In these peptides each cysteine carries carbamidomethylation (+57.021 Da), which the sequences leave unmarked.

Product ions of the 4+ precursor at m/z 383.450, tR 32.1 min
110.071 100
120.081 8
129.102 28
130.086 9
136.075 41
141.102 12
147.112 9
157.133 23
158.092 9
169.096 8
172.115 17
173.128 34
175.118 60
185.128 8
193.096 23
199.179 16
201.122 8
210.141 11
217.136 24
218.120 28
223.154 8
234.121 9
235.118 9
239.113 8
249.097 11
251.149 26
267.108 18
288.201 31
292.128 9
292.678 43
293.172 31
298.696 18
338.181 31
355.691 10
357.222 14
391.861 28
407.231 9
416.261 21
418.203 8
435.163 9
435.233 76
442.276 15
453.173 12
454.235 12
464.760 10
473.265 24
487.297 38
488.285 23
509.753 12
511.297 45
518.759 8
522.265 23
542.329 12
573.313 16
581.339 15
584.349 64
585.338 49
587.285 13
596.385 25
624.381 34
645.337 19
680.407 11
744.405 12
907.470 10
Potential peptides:
1. MLLHEGQ(+0.98)HPAQLR: 0.99
Molecular formula: C66H107N21O19S | Bond coverage: 8 of 12 | Taxon: Homo sapiens | Order not fixed by the main ion series: M1-L3, G6-H8
Fragment matches: 110.071 -> Imm-H, 158.092 -> y_1-NH3, 175.118 -> y_1, 217.136 -> a_2, 288.201 -> y_2, 292.678 -> y_5²⁺, 391.861 -> y_10³⁺, 416.261 -> y_3, 453.173 -> HEGQ(+0.98) internal, 454.235 -> y_8²⁺, 487.297 -> y_4, 509.753 -> y_9-H2O²⁺, 518.759 -> y_9²⁺, 584.349 -> y_5, 587.285 -> y_10²⁺, 907.470 -> y_8

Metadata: The sample is from Homo sapiens. The protease used was trypsin. Fragmentation by HCD.